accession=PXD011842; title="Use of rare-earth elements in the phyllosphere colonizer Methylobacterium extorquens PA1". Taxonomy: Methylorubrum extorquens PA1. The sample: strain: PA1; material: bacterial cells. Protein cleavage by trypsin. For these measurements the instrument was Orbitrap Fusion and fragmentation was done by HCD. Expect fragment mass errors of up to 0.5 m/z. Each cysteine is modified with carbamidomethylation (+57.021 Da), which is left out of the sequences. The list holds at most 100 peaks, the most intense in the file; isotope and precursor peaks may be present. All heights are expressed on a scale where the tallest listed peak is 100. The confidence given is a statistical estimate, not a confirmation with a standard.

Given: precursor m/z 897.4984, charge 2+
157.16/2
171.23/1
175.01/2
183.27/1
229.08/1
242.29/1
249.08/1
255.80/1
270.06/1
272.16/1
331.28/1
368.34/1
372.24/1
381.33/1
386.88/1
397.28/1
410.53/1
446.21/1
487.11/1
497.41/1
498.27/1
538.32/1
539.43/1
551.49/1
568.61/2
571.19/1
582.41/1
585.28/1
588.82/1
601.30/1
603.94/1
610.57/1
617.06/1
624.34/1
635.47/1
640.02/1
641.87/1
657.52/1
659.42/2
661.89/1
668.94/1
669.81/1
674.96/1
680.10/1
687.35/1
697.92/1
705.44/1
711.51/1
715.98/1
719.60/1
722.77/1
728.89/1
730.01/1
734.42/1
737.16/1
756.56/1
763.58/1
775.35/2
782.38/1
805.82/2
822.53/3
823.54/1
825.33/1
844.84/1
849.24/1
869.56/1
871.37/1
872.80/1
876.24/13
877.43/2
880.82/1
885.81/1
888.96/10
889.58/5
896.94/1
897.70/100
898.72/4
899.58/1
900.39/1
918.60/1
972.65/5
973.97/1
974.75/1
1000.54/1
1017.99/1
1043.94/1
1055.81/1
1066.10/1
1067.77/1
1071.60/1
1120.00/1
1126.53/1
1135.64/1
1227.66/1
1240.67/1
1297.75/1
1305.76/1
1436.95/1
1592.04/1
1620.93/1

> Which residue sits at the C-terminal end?
It is arginine (R).

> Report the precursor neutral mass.
It comes to 1792.982 Da, via (m/z − 1.00728) × 2.

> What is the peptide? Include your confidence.
(carb)-IIARPIDALEAAAEAAR
Confidence: 85%

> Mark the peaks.
y1 (175.01) | y4 (446.21) | y7 (659.42) | y10 (972.65) | y13 (1297.75) | b1 (157.16) | b4 (497.41) | b7 (822.53) | b10 (1135.64) | b10++ (568.61) | y16-NH3 (1620.93) | a2 (242.29) | parent-H2O++ (888.96) | b7 M+1 (823.54)

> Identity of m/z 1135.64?
You are looking at b10 at m/z 1135.64, which corresponds to the first 10 residues (IIARPIDALE), charge 1+.

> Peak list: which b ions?
b1, b4, b7 and b10.